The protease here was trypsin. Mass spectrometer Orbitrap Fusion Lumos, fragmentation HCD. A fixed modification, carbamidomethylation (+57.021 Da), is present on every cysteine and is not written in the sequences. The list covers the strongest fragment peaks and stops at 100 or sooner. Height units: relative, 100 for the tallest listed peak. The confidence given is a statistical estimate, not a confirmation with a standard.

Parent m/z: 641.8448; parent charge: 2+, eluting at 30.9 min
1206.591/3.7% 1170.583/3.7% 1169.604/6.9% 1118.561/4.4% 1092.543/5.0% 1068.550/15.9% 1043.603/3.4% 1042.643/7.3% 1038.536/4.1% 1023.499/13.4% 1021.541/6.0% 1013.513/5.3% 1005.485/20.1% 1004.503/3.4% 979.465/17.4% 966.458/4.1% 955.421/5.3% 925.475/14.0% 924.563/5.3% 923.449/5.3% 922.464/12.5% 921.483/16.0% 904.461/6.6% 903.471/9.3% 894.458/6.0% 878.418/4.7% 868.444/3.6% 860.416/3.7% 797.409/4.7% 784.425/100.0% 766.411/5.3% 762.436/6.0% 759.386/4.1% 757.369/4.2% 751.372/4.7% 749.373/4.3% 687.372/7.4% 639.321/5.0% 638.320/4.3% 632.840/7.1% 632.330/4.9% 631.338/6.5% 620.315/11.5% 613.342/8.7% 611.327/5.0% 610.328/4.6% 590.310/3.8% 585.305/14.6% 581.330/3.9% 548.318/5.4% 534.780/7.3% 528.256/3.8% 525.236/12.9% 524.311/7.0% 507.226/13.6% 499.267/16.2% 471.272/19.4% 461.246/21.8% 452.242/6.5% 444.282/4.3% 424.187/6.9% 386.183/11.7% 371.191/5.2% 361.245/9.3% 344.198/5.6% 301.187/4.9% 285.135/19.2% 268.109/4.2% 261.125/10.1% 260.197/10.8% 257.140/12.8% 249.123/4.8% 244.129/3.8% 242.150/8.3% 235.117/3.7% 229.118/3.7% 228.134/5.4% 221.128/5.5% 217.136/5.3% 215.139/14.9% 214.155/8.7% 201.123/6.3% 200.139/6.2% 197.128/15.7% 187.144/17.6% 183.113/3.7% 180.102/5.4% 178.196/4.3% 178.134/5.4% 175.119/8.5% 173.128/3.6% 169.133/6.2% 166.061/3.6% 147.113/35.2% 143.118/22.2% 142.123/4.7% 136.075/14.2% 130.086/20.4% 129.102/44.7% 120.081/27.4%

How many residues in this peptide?
The peptide is 10 residues long.

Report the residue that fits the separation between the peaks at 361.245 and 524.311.
The gap equals 163.066 and corresponds to tyrosine (Y), which has a residue mass of 163.063.

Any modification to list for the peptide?
No modifications to list.

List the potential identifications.
1. ITFHPYYTIK (confidence 99%)

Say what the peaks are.
y6 784.425 | y1-H2O 129.102 | y1 147.113 | imm F 120.081 | y7^2 461.246 | y1-NH3 130.086 | b8-H2O 1005.485 | a4 471.272 | internal FH 285.135 | a2 187.144 | b4 499.267 | y7 921.483 | y8 1068.550 | b2-H2O 197.128 | b2 215.139 | y9^2 585.305 | imm Y 136.075 | b8 1023.499 | internal PYYT 525.236 | internal FH-CO 257.140 | internal TFH 386.183 | y2 260.197 | internal PY 261.125 | y7-H2O 903.471 | y3 361.245 | y5 687.372 | y8^2 534.780 | parent-H2O^2 632.840 | y4 524.311 | y9 1169.604 | internal PYY 424.187 | y7-NH3 904.461 | y7-H2O^2 452.242 | b3-H2O 344.198 | internal TF-CO 221.128 | y6-H2O 766.411 | b6-H2O^2 371.191 | internal TF 249.123 | b9-H2O 1118.561 | internal PYYTI 638.320 | b6 759.386 | internal HP 235.117